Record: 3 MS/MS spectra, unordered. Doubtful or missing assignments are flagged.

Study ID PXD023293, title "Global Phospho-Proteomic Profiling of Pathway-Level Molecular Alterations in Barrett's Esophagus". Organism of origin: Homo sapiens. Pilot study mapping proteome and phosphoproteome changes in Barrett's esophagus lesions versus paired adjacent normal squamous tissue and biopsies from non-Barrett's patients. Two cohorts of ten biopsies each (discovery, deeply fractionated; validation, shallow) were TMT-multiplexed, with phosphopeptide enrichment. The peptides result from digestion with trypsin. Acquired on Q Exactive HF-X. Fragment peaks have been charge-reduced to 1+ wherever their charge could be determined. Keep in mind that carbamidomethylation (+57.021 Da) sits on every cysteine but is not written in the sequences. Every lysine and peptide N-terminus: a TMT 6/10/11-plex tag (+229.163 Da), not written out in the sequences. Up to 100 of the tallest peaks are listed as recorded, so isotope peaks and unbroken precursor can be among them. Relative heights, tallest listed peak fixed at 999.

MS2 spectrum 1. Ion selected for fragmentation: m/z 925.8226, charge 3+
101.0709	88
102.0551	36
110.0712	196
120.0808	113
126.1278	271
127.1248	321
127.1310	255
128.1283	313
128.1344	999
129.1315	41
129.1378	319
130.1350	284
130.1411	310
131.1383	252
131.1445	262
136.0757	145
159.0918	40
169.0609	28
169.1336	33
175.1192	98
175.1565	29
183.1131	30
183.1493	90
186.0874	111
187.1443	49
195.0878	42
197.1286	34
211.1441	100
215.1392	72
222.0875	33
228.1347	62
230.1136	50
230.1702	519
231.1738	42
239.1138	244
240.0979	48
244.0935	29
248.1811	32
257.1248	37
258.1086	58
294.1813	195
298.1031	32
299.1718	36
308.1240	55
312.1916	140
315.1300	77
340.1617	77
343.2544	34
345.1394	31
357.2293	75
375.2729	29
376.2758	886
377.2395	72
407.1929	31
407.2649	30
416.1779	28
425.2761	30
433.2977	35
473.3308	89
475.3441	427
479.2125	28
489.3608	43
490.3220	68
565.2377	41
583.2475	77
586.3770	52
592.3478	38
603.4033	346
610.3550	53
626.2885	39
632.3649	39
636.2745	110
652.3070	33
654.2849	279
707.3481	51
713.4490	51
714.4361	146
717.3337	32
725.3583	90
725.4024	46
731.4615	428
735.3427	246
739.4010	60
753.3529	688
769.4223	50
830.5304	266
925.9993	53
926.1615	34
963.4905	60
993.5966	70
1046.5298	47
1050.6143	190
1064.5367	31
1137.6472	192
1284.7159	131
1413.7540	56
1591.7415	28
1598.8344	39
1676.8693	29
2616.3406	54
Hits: no confident match

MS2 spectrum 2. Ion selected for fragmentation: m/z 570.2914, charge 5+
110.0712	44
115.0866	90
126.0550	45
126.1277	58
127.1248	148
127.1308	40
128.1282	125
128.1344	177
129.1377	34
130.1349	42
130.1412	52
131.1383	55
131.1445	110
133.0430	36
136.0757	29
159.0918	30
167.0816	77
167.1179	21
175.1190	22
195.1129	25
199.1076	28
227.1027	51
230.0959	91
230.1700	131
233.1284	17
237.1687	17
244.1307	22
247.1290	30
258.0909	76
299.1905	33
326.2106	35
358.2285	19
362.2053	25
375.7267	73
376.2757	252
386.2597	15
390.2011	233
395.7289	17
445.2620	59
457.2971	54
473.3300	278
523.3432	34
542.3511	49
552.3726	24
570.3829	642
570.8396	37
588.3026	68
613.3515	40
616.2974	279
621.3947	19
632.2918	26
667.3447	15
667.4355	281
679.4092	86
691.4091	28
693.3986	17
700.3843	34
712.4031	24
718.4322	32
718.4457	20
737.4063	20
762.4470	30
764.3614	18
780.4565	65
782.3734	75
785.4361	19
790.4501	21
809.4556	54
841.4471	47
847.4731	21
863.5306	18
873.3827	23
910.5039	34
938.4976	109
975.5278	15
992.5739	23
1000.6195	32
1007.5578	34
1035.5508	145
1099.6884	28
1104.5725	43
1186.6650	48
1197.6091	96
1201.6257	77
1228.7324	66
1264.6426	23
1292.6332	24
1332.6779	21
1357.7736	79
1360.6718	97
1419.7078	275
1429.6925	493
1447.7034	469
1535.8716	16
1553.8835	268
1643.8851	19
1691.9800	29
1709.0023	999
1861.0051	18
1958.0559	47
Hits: no peptide assigned

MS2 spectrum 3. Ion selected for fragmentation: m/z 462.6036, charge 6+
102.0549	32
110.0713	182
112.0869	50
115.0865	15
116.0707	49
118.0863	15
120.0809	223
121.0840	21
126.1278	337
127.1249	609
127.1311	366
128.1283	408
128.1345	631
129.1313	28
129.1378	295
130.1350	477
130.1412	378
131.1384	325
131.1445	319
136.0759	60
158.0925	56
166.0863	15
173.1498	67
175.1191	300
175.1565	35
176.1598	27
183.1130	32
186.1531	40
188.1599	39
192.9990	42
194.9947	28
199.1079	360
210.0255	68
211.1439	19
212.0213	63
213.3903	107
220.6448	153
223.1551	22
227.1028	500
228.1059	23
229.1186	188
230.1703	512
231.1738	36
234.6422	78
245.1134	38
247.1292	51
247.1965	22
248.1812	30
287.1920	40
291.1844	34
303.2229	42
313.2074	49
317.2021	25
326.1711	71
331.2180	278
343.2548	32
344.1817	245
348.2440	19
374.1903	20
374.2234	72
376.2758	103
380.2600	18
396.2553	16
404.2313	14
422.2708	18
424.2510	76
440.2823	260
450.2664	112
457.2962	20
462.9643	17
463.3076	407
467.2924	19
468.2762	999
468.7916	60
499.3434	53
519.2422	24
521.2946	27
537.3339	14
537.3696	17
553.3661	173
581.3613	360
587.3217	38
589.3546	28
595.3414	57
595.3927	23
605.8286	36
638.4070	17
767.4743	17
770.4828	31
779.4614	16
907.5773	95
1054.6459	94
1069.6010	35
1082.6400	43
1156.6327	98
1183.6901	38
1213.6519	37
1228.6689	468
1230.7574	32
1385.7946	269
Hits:
- THLTSLKTKFPAEQYYR, probability 0.25
Marked peaks:
Imm-E 102.0549
Imm-H 110.0713
Imm-R-NH3 112.0869
Imm-F 120.0809
Imm-F isotope 121.0840
reporter 126.1278
reporter 127.1249
reporter 127.1311
reporter 128.1283
reporter 128.1345
reporter 129.1313
reporter 129.1378
reporter 130.1350
reporter 130.1412
reporter 131.1384
reporter 131.1445
Imm-Y 136.0759
y1-NH3 158.0925
y1 175.1191
intact tag 230.1703
intact tag isotope 231.1738
b2²⁺ 234.6422
b3²⁺ 291.1844
a1 303.2229
b1 331.2180
a2 440.2823
b2-H2O 450.2664
b2 468.2762
a3 553.3661
b3 581.3613
parent²⁺ 1385.7946